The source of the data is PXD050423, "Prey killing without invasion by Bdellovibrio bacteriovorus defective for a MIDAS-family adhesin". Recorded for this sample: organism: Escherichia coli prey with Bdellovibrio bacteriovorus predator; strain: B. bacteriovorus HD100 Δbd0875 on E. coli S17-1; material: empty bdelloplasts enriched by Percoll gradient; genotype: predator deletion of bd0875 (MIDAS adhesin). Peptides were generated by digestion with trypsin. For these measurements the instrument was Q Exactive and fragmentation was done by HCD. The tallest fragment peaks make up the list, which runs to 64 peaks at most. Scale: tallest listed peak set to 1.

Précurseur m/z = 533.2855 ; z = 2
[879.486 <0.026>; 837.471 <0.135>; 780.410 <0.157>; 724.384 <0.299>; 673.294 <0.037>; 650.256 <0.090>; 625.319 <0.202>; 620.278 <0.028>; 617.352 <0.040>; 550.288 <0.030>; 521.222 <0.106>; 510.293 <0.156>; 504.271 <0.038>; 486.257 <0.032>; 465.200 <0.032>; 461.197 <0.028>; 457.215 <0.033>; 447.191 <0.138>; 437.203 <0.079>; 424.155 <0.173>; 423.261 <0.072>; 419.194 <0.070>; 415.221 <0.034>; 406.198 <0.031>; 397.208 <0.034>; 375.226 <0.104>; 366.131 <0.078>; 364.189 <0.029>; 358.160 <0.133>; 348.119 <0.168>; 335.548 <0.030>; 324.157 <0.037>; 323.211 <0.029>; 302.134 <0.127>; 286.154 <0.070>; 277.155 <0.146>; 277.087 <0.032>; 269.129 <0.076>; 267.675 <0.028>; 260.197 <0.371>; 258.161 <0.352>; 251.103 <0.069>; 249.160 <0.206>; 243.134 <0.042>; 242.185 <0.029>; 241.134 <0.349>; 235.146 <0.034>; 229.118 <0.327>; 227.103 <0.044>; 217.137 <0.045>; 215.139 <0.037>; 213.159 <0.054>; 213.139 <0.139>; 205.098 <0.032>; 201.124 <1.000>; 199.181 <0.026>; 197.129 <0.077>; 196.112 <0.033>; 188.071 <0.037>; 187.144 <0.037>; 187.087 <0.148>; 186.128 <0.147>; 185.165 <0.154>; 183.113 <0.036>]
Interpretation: WVYLEDLK
Match confidence: 99%
Modifications: none | Chemical formula: C52H76N10O14 | Precursor error: +2.1 ppm | Matched intensity: 17% | Bonds covered: 6 of 7 | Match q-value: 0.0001 | Observed mass: 1064.556 Da
What each peak is: 242.185: y2-H2O | 258.161: a2 | 260.197: y2 | 286.154: b2 | 375.226: y3 | 486.257: y4-H2O | 504.271: y4 | 617.352: y5 | 780.410: y6 | 879.486: y7
Apparently also in the isolation window: DLIVDSYIK/2 at m/z 533.30, with 229.118: b2 | 423.261: y3 | 510.293: y4 | 625.319: y5 | 837.471: y7